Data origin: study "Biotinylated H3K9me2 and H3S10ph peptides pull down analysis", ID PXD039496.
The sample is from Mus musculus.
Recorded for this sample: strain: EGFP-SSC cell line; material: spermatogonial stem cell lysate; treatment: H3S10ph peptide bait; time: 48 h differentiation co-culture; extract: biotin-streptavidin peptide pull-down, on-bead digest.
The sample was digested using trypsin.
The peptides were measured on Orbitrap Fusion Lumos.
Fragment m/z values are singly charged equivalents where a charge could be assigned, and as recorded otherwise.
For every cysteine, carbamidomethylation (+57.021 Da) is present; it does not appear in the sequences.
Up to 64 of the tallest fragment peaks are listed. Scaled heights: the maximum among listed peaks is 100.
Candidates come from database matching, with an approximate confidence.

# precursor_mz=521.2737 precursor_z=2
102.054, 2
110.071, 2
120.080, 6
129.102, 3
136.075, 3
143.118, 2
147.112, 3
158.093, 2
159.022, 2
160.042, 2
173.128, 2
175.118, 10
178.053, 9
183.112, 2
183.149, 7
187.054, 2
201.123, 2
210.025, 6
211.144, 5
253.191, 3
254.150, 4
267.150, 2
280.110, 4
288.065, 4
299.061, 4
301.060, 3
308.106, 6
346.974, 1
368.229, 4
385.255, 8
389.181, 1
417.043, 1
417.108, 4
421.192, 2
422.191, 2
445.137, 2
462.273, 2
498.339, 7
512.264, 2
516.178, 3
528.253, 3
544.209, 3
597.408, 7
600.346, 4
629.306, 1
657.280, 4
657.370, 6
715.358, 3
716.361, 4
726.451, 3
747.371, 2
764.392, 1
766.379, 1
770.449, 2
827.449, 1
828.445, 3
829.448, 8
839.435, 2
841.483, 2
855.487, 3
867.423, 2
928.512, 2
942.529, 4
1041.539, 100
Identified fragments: 175.118 y1; 385.255 y3; 498.339 y4; 597.408 y5; 726.451 y6; 445.137 b4; 544.209 b5; 867.423 b8; 158.093 y1-NH3; 368.229 y3-NH3; 187.054 b2-H2O; 839.435 a8; 512.264 precursor-H2O^2; 1041.539 precursor; 102.054 imm E
Hits:
1) M(ox)GE(-h2o)EVIPLR	weak, 40%
Neutral mass: 1040.533 Da